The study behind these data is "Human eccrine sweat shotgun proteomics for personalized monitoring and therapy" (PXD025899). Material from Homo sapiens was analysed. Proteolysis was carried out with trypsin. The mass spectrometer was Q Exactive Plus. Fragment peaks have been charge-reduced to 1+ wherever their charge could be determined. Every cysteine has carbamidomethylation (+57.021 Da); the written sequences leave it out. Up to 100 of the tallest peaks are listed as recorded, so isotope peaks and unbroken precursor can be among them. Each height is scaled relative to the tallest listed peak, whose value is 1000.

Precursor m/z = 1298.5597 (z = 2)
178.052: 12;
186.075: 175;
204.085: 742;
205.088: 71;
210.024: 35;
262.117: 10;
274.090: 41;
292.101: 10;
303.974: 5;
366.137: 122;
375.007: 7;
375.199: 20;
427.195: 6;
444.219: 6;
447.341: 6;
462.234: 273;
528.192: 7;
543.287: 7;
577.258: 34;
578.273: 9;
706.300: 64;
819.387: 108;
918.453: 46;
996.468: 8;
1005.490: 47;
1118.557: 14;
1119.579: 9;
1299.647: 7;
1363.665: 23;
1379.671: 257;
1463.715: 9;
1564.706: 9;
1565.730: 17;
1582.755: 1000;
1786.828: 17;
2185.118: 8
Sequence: FN[Glycan:HexNAc2Hex5]LSVIEDPSMK (90%)
Precursor error: +0.7 ppm
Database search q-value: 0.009
From protein: Serpin B7 (SERPINB7, O75635)
Protein positions: 214-225
Measured neutral mass: 2595.105 Da
Order not shown by the fragments: F1-N2, P9-K12
Peaks accounted for:
m/z 186.075: oxonium HexNAc-H2O
m/z 204.085: oxonium HexNAc
m/z 205.088: oxonium HexNAc M+1
m/z 262.117: b2
m/z 366.137: oxonium HexHexNAc
m/z 375.199: b3
m/z 462.234: b4
m/z 577.258: y5
m/z 706.300: y6
m/z 819.387: y7
m/z 918.453: b8
m/z 1005.490: y9
m/z 1118.557: y10
m/z 1379.671: Y0
m/z 1582.755: Y1